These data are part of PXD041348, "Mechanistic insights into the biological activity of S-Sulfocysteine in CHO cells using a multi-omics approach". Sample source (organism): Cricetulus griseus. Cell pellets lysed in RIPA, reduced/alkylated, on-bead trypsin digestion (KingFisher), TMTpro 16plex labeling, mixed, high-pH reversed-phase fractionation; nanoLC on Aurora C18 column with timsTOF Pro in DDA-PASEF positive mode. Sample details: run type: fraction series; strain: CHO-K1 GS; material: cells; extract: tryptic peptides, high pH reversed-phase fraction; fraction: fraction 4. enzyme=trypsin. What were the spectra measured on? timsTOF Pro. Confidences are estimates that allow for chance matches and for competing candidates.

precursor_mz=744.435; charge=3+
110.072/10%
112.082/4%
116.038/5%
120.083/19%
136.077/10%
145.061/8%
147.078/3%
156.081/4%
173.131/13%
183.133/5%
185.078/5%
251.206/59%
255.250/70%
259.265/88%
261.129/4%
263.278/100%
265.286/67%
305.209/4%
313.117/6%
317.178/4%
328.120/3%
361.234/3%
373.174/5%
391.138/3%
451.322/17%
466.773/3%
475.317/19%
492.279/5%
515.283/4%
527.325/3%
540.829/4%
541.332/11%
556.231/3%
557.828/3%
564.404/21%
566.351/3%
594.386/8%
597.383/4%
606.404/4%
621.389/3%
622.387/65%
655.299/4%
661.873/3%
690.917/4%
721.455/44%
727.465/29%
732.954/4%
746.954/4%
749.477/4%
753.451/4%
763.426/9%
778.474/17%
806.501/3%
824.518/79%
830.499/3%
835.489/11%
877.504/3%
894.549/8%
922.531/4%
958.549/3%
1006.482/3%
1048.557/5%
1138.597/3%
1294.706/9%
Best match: (tmtpro)-GLFVGGSGSLDLPYLK(tmtpro), very high, 99%
Modified residues: a TMTpro tag on the N-terminus and a TMTpro tag on K16; Theoretical neutral mass: 2230.2859 Da; Intensity explained: 38%; Cleavages seen: 11 of 15; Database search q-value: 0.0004; Cleavage: one end was not made by the enzyme; Residues whose order the peaks leave open: G1-L2, G8-D11
Fragment assignments:
110.072/10% [?]
112.082/4% [?]
116.038/5% [?]
120.083/19% [imm. F]
136.077/10% [imm. Y]
145.061/8% [?]
147.078/3% [?]
156.081/4% [?]
173.131/13% [?]
183.133/5% [?]
185.078/5% [?]
251.206/59% [?]
255.250/70% [?]
259.265/88% [?]
261.129/4% [?]
263.278/100% [?]
265.286/67% [?]
305.209/4% [?]
313.117/6% [?]
317.178/4% [?]
328.120/3% [?]
361.234/3% [?]
373.174/5% [GSLD internal]
391.138/3% [?]
451.322/17% [y1]
466.773/3% [?]
475.317/19% [b2]
492.279/5% [?]
515.283/4% [?]
527.325/3% [?]
540.829/4% [?]
541.332/11% [?]
556.231/3% [?]
557.828/3% [?]
564.404/21% [y2]
566.351/3% [?]
594.386/8% [a3]
597.383/4% [?]
606.404/4% [?]
621.389/3% [?]
622.387/65% [b3]
655.299/4% [?]
661.873/3% [?]
690.917/4% [?]
721.455/44% [b4]
727.465/29% [y3]
732.954/4% [?]
746.954/4% [?]
749.477/4% [?]
753.451/4% [?]
763.426/9% [?]
778.474/17% [b5]
806.501/3% [?]
824.518/79% [y4]
830.499/3% [?]
835.489/11% [b6]
877.504/3% [?]
894.549/8% [?]
922.531/4% [b7]
958.549/3% [?]
1006.482/3% [?]
1048.557/5% [b9-H2O]
1138.597/3% [?]
1294.706/9% [b11]